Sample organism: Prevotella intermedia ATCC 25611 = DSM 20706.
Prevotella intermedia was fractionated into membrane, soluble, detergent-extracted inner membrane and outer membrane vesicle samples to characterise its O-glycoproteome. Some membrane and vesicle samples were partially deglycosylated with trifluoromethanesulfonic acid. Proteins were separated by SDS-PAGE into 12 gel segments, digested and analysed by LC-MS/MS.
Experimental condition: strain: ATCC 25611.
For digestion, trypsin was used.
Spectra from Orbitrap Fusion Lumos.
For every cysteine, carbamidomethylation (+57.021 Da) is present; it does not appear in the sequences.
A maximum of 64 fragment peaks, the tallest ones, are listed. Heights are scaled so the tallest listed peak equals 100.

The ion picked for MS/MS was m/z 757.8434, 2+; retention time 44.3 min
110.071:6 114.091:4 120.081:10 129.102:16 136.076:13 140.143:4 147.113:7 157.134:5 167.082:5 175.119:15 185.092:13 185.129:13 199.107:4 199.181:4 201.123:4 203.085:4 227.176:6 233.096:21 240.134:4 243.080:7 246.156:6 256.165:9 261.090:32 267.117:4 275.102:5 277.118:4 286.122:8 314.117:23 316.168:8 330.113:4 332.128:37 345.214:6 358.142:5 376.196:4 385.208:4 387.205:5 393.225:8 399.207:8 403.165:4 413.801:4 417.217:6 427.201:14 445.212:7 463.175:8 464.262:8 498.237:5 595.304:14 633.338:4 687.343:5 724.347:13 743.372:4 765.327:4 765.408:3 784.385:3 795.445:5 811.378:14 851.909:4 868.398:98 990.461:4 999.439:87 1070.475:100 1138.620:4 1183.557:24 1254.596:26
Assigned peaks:
175.119 → y1
246.156 → y2
393.225 → y3
464.262 → y4
595.304 → y5
724.347 → y6
811.378 → y7
868.398 → y8
999.439 → y9
1070.475 → y10
1183.557 → y11
1254.596 → y12
261.090 → b2
332.128 → b3
445.212 → b4
376.196 → y3-NH3
243.080 → b2-H2O
314.117 → b3-H2O
427.201 → b4-H2O
498.237 → b5-H2O
233.096 → a2
417.217 → a4
157.134 → internal AL-CO
185.129 → internal AL
203.085 → internal MA
256.165 → internal ALA
316.168 → internal MAL
387.205 → internal MALA
120.081 → imm(F)
Matches: {"EMALAMGSEMAFAR": "confident"}
Modifications: none | Molecular formula: C63H103N17O20S3 | Observed mass: 1513.672 Da